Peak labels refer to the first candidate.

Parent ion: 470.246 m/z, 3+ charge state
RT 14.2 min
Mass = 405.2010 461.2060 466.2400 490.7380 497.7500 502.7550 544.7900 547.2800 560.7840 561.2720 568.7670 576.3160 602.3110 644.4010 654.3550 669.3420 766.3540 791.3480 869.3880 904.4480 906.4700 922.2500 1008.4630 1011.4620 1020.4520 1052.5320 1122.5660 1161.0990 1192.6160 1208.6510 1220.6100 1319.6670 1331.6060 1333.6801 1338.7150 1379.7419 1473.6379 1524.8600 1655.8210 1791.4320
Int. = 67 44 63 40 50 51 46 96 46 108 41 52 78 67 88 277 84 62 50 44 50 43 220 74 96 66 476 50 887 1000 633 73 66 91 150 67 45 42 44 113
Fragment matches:
* 644.4010 = y6
* 1208.6510 = y11
* 669.3420 = y12^2+
* 1008.4630 = b9
* 561.2720 = b10^2+
* 1220.6100 = b11
* 1333.6801 = b12
* 1319.6670 = y12-H2O
* 602.3110 = b11-NH3^2+
* 1192.6160 = a11
First choice: AEFRSCASRLVLG
Confidence in the match: 99%
Chemical formula: C60H101N19O18S | Share of listed intensity explained: 60% | Backbone bonds with an ion: 7 of 12 | Source protein: Aspartate aminotransferase, cytoplasmic (Got1, P05201) | Location: 78-90 | Order not fixed by the main ion series: F3-A7, S8-R9

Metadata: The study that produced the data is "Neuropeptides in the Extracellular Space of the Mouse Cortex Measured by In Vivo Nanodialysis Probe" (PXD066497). Organism: Mus musculus. The peptides went into the measurement without being digested by a protease. Spectra from timsTOF Pro.